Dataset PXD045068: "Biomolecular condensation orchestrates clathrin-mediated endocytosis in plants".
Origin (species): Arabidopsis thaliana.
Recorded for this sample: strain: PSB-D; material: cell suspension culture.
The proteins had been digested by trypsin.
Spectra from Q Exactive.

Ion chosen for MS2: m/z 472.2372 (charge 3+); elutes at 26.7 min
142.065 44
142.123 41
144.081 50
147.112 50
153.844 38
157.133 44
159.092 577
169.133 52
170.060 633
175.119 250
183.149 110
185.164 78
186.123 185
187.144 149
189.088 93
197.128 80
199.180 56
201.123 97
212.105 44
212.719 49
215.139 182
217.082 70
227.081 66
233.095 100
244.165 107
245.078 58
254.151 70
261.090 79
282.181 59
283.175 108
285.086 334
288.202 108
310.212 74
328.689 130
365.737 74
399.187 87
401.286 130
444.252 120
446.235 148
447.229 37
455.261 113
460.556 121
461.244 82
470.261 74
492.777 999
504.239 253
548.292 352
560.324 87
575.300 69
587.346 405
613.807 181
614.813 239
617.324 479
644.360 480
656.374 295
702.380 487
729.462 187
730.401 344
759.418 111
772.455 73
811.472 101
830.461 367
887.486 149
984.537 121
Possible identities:
1. WDEPGKDGEIIR (confidence 99%)
PTMs: none | Formula: C62H95N17O21 | Calculated mass: 1413.6888 Da | Error: +0.7 ppm | Bond coverage: 9 of 11 | Measured neutral mass: 1413.690 Da | Order not shown by the fragments: D2-E3, G8-E9
Annotated peaks: 159.092 immonium W | 175.119 y(1) | 283.175 internal PGK | 288.202 y(2) | 401.286 y(3) | 444.252 y(8)^2+ | 492.777 y(9)^2+ | 548.292 y(10)-H2O^2+ | 587.346 y(5) | 614.813 y(11)^2+ | 702.380 y(6) | 830.461 y(7) | 887.486 y(8) | 984.537 y(9)